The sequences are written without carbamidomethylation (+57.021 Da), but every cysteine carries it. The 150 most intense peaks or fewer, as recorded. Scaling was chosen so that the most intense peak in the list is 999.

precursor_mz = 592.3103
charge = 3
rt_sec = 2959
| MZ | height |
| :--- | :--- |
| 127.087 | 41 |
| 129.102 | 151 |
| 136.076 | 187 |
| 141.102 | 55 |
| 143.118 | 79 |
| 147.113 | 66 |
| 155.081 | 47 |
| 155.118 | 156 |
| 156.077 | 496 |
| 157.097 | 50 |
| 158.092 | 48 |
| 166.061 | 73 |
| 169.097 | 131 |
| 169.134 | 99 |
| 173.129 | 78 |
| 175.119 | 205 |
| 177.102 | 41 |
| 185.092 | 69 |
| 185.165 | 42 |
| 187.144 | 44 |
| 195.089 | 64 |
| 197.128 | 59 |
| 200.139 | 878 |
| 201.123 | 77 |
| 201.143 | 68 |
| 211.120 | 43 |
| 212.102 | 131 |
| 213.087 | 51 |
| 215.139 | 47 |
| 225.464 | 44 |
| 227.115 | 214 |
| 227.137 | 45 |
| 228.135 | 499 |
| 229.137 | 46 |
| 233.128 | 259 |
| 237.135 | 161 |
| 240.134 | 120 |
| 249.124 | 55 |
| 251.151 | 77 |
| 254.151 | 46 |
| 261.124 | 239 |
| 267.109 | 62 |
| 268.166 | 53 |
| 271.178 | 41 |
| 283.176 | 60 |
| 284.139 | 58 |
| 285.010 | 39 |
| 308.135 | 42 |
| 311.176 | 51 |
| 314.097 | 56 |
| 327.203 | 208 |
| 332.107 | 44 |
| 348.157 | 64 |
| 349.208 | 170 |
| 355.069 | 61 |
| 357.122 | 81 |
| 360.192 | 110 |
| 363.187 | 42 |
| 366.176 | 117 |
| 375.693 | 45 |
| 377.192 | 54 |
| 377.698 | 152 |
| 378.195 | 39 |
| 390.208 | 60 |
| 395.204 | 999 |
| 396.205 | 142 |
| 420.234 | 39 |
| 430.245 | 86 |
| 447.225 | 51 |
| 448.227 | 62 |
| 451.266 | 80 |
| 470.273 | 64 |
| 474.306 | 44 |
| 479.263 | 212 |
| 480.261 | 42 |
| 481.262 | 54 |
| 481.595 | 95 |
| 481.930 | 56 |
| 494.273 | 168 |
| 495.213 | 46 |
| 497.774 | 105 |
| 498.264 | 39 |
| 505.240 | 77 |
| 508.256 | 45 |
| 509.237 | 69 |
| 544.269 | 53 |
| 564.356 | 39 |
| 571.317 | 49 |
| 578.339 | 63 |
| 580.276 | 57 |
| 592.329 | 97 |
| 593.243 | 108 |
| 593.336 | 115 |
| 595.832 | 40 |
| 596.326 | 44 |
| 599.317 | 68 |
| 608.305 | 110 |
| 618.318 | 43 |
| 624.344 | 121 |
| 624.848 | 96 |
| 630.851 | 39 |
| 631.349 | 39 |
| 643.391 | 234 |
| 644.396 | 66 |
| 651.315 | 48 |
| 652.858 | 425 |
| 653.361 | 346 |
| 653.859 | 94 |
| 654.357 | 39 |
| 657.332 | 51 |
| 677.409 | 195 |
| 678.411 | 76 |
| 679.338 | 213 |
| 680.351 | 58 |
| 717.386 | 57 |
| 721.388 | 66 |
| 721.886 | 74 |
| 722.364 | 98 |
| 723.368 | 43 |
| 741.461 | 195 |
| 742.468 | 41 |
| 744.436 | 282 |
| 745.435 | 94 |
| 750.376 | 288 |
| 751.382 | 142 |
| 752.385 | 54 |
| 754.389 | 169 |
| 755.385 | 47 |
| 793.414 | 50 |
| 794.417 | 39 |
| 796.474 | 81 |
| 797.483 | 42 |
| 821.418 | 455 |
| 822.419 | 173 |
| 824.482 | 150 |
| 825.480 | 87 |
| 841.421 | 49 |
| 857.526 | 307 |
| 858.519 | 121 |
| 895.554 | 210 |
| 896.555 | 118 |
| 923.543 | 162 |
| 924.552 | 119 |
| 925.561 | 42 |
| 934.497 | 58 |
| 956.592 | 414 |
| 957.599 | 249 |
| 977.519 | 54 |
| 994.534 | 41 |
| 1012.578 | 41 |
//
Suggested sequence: VHEELAAALSPYVPAAH
Estimated probability: 99%
Next best: none found
Elemental formula: C81H123N21O24
Theoretical neutral mass: 1773.9050 Da
Intensity explained: 30%
Backbone bonds with an ion: 13 of 16
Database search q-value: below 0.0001
Source protein: GTPase HflX (hflX, A0ABY6ID03)
Protein positions: 480-496
Taxon: Streptomyces peucetius
Precursor neutral mass: 1773.909 Da
Stretches of unproven order: V1-H2, E4-L5, P14-A15
What each peak is: y1 at 156.077, y2 at 227.115, y4 at 395.204, y5 at 494.273, y6 at 657.332, y7 at 754.389, y7++ at 377.698, y8 at 841.421, b2 at 237.135, b3 at 366.176, b5 at 608.305, b6 at 679.338, b7 at 750.376, b7++ at 375.693, b8 at 821.418, b9 at 934.497, y4-H2O at 377.192, PAA internal at 240.134, VPA internal at 268.166, LAAA internal at 327.203, SPY internal at 348.157, PYV internal at 360.192, SPYV internal at 447.225, HEEL internal at 509.237, PYVPAA internal at 599.317, Imm-Y at 136.076, y4 iso1 at 396.205, b7 iso1 at 751.382, b7 iso2 at 752.385, y7 iso1 at 755.385, b8 iso1 at 822.419

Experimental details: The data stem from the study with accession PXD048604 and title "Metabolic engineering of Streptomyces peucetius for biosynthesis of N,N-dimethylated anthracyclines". The analysed material came from Streptomyces peucetius subsp. caesius. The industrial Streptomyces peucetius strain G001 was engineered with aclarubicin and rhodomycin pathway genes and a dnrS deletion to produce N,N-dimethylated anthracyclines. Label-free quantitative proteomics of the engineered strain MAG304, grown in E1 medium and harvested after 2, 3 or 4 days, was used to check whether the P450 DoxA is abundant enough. Proteolysis was carried out with trypsin. Peptides were fragmented with HCD and the spectra were recorded on Q Exactive HF.